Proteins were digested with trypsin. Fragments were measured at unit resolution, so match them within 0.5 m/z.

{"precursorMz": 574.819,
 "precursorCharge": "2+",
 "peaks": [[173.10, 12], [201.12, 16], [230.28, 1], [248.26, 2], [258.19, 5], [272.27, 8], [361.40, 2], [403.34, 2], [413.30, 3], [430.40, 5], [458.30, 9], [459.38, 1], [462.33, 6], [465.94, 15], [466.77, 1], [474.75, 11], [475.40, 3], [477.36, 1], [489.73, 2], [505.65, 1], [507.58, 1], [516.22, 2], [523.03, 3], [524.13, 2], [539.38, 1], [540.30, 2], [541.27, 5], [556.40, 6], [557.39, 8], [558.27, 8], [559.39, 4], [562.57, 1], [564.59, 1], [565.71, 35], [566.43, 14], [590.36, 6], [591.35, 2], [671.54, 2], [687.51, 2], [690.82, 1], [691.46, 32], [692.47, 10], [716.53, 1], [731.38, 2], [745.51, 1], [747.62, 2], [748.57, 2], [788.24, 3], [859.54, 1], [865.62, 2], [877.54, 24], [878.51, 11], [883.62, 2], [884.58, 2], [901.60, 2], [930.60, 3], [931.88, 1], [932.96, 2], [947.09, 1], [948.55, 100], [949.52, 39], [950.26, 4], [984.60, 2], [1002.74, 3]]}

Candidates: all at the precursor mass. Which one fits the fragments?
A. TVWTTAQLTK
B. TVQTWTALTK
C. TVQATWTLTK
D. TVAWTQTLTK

The answer is D.

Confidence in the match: 99%
Annotated peaks:
173.10,a2
201.12,b2
272.27,b3
361.40,y3
458.30,b4
459.38,b4 M+1
462.33,y4
465.94,y8-H2O++
474.75,y8++
541.27,b5-H2O
559.39,b5
565.71,precursor-H2O++
590.36,y5
591.35,y5 M+1
687.51,b6
691.46,y6
692.47,y6 M+1
877.54,y7
878.51,y7 M+1
883.62,b8-H2O
884.58,b8-NH3
930.60,y8-H2O
948.55,y8
949.52,y8 M+1
1002.74,b9